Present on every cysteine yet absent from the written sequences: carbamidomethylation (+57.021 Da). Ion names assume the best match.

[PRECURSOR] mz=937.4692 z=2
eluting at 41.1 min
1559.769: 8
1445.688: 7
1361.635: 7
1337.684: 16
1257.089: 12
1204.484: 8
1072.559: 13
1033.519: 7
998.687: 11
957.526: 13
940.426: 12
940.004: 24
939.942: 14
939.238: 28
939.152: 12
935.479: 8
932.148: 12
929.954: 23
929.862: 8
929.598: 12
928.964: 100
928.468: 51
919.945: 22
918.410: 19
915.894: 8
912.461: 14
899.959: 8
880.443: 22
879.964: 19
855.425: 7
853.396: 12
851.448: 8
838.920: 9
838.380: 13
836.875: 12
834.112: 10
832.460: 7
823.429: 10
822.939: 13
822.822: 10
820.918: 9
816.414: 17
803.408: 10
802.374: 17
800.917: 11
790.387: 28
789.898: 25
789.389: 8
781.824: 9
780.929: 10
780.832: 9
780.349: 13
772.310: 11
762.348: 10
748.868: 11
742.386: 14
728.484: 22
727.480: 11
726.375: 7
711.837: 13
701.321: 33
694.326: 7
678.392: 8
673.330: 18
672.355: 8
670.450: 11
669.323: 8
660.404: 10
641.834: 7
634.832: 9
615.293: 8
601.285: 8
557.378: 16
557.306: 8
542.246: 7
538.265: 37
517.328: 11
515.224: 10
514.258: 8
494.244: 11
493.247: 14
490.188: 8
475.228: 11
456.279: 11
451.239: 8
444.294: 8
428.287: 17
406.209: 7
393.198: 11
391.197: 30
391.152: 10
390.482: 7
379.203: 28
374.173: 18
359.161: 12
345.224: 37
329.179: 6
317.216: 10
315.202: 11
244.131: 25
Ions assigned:
- prec-NH3++, 928.96
- prec-H2O++, 928.47
- y3, 345.22
- b4, 538.27
- b5, 701.32
- b3, 391.20
- b2, 244.13
- y15++, 879.96
- b3-NH3, 374.17
- a5, 673.33
- b6, 802.37
- y5, 557.38
- y13++, 742.39
- y9, 957.53
- y10, 1072.56
- y6, 670.45
- y7, 727.48
- y4, 444.29
- b10, 1204.48
Best candidate: DKFFYTDDDGLLVGLR (near certain)
Chemical formula: C86H128N20O27 | Mass error: -1.0 ppm | Bonds covered: 12 of 15 | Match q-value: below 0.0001 | Neutral mass: 1872.924 Da

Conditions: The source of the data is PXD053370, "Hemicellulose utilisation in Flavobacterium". The sample was sourced from Flavobacterium sp. F52. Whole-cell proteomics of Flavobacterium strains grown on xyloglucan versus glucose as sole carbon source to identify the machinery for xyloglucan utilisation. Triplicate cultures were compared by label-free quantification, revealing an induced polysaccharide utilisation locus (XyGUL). Cultures harvested at mid-late growth, lysed by boiling in LDS buffer, single SDS-PAGE gel band excised, reduced/alkylated, trypsin digested; nanoLC-ESI-MS/MS on Orbitrap Fusion, 60 min gradient, 25 cm column; MaxQuant LFQ. Sample conditions: material: whole cells; medium: minimal A medium with glucose. Enzyme used for proteolysis: trypsin. The mass spectrometer was Orbitrap Fusion.